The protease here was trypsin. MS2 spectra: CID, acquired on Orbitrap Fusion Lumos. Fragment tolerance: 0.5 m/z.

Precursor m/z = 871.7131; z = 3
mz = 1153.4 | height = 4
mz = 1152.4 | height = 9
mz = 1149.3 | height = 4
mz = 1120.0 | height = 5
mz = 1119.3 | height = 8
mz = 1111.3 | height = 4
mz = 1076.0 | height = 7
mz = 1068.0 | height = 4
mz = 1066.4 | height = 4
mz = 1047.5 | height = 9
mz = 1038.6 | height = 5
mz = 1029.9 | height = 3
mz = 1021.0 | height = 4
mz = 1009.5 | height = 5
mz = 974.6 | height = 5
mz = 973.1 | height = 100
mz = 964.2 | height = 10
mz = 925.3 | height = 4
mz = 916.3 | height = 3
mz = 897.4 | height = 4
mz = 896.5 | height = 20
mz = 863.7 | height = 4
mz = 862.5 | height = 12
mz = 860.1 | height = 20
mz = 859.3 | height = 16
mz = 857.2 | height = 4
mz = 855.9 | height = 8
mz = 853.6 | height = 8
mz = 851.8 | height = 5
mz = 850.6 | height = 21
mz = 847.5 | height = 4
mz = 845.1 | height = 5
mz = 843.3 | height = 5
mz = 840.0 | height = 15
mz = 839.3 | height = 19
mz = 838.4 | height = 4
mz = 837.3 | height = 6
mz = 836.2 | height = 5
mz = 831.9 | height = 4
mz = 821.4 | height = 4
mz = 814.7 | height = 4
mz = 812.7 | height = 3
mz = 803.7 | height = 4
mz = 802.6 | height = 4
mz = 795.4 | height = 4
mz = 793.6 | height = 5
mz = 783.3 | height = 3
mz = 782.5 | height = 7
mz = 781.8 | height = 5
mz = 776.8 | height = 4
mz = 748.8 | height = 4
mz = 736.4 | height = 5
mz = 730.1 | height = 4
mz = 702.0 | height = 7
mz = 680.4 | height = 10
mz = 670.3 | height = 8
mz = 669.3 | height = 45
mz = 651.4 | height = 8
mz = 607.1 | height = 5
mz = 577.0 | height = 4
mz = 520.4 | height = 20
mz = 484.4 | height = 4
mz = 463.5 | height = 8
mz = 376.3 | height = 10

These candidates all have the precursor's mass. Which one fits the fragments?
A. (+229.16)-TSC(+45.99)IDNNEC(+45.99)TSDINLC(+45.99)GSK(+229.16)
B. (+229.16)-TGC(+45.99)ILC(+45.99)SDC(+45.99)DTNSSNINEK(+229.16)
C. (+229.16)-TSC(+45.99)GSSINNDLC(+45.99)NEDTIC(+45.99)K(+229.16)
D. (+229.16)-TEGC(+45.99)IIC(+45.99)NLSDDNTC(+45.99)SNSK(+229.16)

The answer is A. Matched ions (b and y): 10 for A, 4 for B, 3 for C and 5 for D.

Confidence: 99%
Identified fragments:
y1 376.3
y2 463.5
y3 520.4
b9 2+ or y4-H2O 651.4
y4 669.3
y4 13C 670.3
b4 680.4
y5 782.5
y5 13C 783.3
b5 795.4
b13-H2O 2+ 850.6
b13 2+ 859.3
y6 896.5
y6 13C 897.4
b15-H2O 2+ 964.2
b15 2+ 973.1
b16 2+ 1047.5
b17 2+ 1076.0
b8 1152.4
b8 13C 1153.4